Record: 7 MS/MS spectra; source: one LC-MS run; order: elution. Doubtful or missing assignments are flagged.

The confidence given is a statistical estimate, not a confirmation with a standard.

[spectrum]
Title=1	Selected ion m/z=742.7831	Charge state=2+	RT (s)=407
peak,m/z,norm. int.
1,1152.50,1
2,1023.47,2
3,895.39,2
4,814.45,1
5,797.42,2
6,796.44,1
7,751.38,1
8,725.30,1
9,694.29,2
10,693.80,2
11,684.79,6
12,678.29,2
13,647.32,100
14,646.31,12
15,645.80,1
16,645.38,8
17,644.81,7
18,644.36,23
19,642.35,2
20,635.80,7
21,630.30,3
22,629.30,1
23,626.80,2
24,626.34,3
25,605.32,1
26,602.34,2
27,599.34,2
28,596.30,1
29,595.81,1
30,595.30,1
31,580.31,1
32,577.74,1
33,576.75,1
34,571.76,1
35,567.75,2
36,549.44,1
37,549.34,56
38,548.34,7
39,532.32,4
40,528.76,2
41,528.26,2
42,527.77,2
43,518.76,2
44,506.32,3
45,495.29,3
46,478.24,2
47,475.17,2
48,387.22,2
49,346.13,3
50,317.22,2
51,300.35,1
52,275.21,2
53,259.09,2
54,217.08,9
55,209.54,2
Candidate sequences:
1. SEEEQS[Phospho]S[Phospho]SSVKK: 0.75
2. another sequence or form: 0.25
What each peak is: 217.08 (b2+); 275.21 (y2+); 346.13 (b3+); 475.17 (b4+); 548.34 (y5+); 693.80 (precursor-H3PO4++)

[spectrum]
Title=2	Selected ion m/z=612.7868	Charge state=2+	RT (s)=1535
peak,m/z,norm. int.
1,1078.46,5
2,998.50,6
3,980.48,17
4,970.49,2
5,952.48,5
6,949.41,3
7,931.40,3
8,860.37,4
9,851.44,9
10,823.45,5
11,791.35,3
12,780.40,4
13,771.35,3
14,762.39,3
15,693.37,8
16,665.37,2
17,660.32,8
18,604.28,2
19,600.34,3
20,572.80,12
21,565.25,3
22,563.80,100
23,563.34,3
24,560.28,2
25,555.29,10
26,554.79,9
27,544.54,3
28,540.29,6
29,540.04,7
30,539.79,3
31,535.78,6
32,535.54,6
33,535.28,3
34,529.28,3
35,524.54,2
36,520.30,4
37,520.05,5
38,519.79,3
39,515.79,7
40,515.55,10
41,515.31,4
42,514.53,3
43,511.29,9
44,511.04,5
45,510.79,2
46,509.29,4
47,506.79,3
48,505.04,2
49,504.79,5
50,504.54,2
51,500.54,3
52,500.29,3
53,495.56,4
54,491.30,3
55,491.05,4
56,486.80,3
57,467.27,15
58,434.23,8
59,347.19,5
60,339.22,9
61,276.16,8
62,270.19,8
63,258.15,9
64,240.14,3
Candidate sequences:
1. RLS[Phospho]QPESAEK: 0.99
Calculated monoisotopic mass: 1223.5547 Da
Bonds covered: 6 of 9
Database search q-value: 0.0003
What each peak is: 258.15 (y2-H2O+); 270.19 (b2+); 276.16 (y2+); 339.22 (b3-H3PO4+); 347.19 (y3+); 434.23 (y4+); 467.27 (b4-H3PO4+); 563.80 (precursor-H3PO4++); 565.25 (b4+); 604.28 (precursor-NH3++); 660.32 (y6+); 693.37 (b6-H3PO4+); 771.35 (y7-NH3+); 780.40 (b7-H3PO4+); 791.35 (b6+); 851.44 (b8-H3PO4+); 860.37 (b7-H2O+); 931.40 (b8-H2O+); 949.41 (b8+); 970.49 (y9-H3PO4+); 980.48 (b9-H3PO4+); 1078.46 (b9+)

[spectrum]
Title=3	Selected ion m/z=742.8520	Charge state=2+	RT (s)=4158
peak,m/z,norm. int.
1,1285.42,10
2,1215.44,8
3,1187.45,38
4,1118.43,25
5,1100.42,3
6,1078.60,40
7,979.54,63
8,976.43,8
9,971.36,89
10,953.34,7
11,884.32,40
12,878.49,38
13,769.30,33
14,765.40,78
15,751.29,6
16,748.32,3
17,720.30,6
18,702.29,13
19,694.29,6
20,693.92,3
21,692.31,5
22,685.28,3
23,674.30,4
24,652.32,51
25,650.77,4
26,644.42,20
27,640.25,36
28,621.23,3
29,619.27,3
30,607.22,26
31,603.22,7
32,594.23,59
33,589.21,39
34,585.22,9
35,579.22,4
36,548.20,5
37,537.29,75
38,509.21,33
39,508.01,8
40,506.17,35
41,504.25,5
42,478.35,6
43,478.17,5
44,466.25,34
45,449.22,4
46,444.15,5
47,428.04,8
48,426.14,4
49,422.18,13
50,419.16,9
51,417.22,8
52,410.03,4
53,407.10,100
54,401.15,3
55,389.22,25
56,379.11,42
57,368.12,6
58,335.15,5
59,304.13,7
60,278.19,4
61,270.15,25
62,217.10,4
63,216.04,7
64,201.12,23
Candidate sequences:
1. YY[Phospho]VTIIDAPGHR: 0.95
Calculated monoisotopic mass: 1483.6861 Da
Bonds covered: 7 of 11
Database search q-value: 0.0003
What each peak is: 201.12 (VT internal); 216.04 (Imm-Y(ph)); 379.11 (a2+); 407.10 (b2+); 426.14 (Y[Phospho]VT-H2O internal); 444.15 (Y[Phospho]VT internal); 449.22 (y4-NH3+); 466.25 (y4+); 478.17 (a3+); 506.17 (b3+); 537.29 (y5+); 579.22 (a4+); 589.21 (b4-H2O+); 607.22 (b4+); 652.32 (y6+); 702.29 (b5-H2O+); 720.30 (b5+); 765.40 (y7+); 878.49 (y8+); 979.54 (y9+); 1078.60 (y10+)

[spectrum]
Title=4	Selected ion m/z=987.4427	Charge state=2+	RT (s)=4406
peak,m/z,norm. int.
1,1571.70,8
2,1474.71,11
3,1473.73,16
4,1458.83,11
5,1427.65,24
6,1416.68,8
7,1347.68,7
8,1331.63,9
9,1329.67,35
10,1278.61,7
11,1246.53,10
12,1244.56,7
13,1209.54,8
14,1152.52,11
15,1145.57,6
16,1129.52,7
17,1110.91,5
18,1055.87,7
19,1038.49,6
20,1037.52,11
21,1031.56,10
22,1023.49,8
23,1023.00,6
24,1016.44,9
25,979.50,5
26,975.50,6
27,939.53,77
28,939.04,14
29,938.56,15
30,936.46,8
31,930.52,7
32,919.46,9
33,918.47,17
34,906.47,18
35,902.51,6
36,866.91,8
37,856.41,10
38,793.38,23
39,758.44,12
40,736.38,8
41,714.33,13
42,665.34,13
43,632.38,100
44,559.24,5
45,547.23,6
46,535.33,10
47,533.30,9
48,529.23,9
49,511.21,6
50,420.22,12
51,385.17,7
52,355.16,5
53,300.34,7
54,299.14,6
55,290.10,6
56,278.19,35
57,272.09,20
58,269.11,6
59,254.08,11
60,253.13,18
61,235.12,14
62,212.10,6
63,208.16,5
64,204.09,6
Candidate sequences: none found

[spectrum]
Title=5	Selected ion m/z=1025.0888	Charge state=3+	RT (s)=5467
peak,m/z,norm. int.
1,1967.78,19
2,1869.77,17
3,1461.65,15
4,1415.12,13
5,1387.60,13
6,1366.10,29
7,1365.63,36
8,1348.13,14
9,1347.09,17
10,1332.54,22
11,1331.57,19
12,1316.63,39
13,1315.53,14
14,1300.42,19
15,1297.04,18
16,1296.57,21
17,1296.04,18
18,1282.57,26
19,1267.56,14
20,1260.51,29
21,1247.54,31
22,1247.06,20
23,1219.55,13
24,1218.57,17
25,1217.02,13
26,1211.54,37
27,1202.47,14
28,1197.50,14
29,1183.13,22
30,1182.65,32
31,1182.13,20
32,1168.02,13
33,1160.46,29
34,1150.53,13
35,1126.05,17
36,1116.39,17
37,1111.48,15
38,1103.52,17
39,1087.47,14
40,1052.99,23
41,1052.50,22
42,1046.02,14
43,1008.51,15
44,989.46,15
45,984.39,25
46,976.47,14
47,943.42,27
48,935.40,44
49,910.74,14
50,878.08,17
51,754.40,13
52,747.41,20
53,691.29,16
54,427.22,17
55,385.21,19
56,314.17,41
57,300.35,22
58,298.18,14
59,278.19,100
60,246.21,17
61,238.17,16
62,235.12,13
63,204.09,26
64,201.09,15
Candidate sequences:
1. ALEAASLSQHPPSLC[Carbamidomethyl]IS[Phospho]DS[Phospho]EEEEEER: 0.90
Calculated monoisotopic mass: 3072.2308 Da
Bonds covered: 5 of 25
What each peak is: 298.18 (PSL internal); 314.17 (b3+); 385.21 (b4+); 691.29 (y5+); 984.39 (y16-H3PO4++); 1008.51 (b10+); 1116.39 (y8+); 1160.46 (y19-H3PO4++); 1260.51 (y21-H3PO4++); 1296.04 (y22-H3PO4++); 1300.42 (y10-H3PO4+); 1967.78 (y16-H3PO4+)

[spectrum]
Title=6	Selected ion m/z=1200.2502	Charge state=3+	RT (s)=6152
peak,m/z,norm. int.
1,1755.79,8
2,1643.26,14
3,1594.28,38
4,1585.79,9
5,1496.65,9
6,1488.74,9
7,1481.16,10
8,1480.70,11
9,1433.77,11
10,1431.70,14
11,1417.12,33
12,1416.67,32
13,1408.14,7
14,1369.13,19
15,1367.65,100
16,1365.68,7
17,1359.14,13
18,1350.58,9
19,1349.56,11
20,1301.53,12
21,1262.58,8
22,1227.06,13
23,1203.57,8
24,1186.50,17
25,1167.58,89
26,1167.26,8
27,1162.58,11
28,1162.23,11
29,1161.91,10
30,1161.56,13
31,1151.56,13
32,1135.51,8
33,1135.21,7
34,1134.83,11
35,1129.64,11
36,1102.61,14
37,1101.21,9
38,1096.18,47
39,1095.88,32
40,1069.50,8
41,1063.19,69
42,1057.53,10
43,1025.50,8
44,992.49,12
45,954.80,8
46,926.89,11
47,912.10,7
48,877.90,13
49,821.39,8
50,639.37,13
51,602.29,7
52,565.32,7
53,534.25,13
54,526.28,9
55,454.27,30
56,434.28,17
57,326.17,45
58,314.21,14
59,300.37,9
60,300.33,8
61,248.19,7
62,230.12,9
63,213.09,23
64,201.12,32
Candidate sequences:
1. SLIPDIKPLAGQEAVVDLHADDSRIS[Phospho]EDETER: 0.50
2. SLIPDIKPLAGQEAVVDLHADDS[Phospho]RISEDETER: 0.40
Too few site-determining ions to place the modification firmly.
What each peak is (top candidate): 201.12 (b2+); 314.21 (b3+); 326.17 (IPD internal); 454.27 (PDIK internal); 526.28 (b5+); 534.25 (y4+); 602.29 (y10-H3PO4++); 639.37 (b6+); 877.90 (y15-H3PO4++); 926.89 (y15++); 1167.58 (precursor-H3PO4+++); 1203.57 (y10-H3PO4+); 1227.06 (y22-H3PO4++); 1262.58 (y23-H3PO4++); 1301.53 (y10+); 1367.65 (y25-H3PO4++); 1408.14 (y25-NH3++); 1431.70 (y26-H3PO4++); 1480.70 (y26++); 1594.28 (y29-H3PO4++); 1643.26 (y29++)

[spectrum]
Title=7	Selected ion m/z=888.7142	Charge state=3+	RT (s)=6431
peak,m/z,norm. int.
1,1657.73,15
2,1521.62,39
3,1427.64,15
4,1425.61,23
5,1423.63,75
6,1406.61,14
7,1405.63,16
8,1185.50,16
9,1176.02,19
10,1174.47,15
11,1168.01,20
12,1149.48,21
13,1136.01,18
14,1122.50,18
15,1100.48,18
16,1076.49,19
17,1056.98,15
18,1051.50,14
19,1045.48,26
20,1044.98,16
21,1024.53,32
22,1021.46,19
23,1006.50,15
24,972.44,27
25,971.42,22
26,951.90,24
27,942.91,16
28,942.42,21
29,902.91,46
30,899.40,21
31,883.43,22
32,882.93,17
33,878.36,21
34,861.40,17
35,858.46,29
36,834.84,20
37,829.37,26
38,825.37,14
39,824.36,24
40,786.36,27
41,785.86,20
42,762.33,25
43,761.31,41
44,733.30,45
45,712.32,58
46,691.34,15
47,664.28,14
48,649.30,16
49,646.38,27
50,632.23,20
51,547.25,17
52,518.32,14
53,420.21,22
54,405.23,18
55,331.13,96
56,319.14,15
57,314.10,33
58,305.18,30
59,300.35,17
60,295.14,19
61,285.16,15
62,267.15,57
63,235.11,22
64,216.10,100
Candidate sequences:
1. SQDFGNLFSFPSYSQKS[Phospho]EDDSAK: 0.99
Calculated monoisotopic mass: 2663.1065 Da
Bonds covered: 10 of 22
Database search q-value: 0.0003
What each peak is: 216.10 (b2+); 235.11 (FS internal); 285.16 (GNL internal); 305.18 (y3+); 314.10 (b3-NH3+); 319.14 (FGN internal); 331.13 (b3+); 420.21 (y4+); 632.23 (b6-NH3+); 664.28 (y6+); 691.34 (PSYSQK internal); 712.32 (y13-H3PO4++); 733.30 (y7-H3PO4+); 761.31 (y13++); 762.33 (b7+); 785.86 (y14-H3PO4++); 829.37 (y15-H3PO4++); 834.84 (y14++); 861.40 (y8-H3PO4+); 878.36 (y15++); 902.91 (y16-H3PO4++); 951.90 (y16++); 1044.98 (y19-H3PO4++); 1045.48 (y19-H3PO4++ M+1); 1076.49 (y10-H3PO4+); 1174.47 (y10+); 1176.02 (y21-H3PO4++); 1423.63 (y13-H3PO4+); 1521.62 (y13+); 1657.73 (y15-H3PO4+)

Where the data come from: The analysed material came from Homo sapiens. Conditions of this sample: strain: Jurkat (CD22BBz CAR clone) co-incubated with NALM6; material: cells; time: 15 min co-incubation; extract: phosphopeptides (TiO2 and Fe-NTA enrichment); fraction: high pH fraction 11. Digestion: trypsin. The instrument was Q Exactive HF-X, and the fragmentation method was HCD.